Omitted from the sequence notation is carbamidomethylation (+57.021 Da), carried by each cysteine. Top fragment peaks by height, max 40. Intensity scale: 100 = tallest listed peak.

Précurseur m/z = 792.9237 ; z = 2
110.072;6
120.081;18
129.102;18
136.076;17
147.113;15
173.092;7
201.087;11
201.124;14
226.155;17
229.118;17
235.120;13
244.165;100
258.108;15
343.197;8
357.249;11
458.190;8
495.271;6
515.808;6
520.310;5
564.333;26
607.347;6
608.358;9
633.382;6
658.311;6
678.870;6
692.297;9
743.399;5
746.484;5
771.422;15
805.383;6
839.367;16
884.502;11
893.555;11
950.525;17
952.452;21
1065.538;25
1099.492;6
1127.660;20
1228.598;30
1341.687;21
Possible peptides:
#1 VENDPHFIIYLPK (very high, 99%)
Mods: none
Molecular formula: C76H113N17O20
Calculated monoisotopic mass: 1583.8348 Da
Precursor mass error: -1.2 ppm
Bonds covered: 10 of 12
Source protein: Inter-alpha-trypsin inhibitor heavy chain H2 (ITIH2, P19823)
Observed mass: 1583.833 Da
Stretches of unproven order: V1-E2, N3-D4
Assignments:
110.072;6 [imm H]
120.081;18 [imm F]
129.102;18 [y1-H2O]
136.076;17 [imm Y]
147.113;15 [y1]
173.092;7 [?]
201.087;11 [?]
201.124;14 [a2]
226.155;17 [y2-H2O]
229.118;17 [b2]
235.120;13 [internal-PH]
244.165;100 [y2]
258.108;15 [?]
343.197;8 [?]
357.249;11 [y3]
458.190;8 [b4]
495.271;6 [internal-PHFI]
515.808;6 [y8²⁺]
520.310;5 [y4]
564.333;26 [y9²⁺]
607.347;6 [?]
608.358;9 [internal-PHFII]
633.382;6 [?]
658.311;6 [?]
678.870;6 [y11²⁺]
692.297;9 [b6]
743.399;5 [?]
746.484;5 [y6]
771.422;15 [internal-PHFIIY]
805.383;6 [?]
839.367;16 [b7]
884.502;11 [?]
893.555;11 [y7]
950.525;17 [?]
952.452;21 [b8]
1065.538;25 [b9]
1099.492;6 [?]
1127.660;20 [y9]
1228.598;30 [b10]
1341.687;21 [b11]

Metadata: The sample was sourced from Homo sapiens. Recorded for this sample: run type: fraction series; strain: Hep3B; material: cells; health: hepatocellular carcinoma; method: Q Exactive, data-dependent LC-MS/MS; fraction: fraction 8. The experiment used HCD for fragmentation.